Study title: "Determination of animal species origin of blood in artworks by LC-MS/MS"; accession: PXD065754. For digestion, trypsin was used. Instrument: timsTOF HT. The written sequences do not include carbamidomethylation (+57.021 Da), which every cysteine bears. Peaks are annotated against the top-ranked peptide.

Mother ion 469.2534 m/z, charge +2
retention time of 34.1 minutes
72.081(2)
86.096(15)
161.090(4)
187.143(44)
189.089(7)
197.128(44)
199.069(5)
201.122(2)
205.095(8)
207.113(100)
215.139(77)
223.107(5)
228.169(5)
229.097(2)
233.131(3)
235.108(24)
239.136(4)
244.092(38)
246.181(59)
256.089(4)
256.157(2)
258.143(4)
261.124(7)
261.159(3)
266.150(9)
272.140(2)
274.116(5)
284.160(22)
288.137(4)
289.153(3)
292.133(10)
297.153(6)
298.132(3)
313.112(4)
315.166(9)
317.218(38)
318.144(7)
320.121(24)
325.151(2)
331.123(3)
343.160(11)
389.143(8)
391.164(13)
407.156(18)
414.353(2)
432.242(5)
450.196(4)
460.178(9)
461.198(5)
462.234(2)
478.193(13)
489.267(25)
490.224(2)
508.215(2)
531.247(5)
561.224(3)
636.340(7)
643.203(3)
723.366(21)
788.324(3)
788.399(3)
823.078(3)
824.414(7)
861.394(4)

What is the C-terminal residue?
Lysine, K.

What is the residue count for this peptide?
Residues: 9.

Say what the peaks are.
y2 (246.181), y3 (317.218), y4 (432.242), y5 (489.267), y6 (636.340), y7 (723.366), y8 (824.414), b2 (215.139), y2-H2O (228.169), b2-H2O (197.128), b3-H2O (284.160), a2 (187.143), int(FG) (205.095), int(SF-CO) (207.113), int(SF) (235.108), int(GDA) (244.092), int(FGD) (320.121), int(GDAV) (343.160), int(FGDA) (391.164), int(SFGD) (407.156), immonium V (72.081), immonium L/I (86.096)

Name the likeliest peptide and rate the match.
LTSFGDAVK (99%)

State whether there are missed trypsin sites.
Missed cleavages: none.

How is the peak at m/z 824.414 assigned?
The identity of the m/z 824.414 peak is y8: the last 8 residues (TSFGDAVK), charge 1+.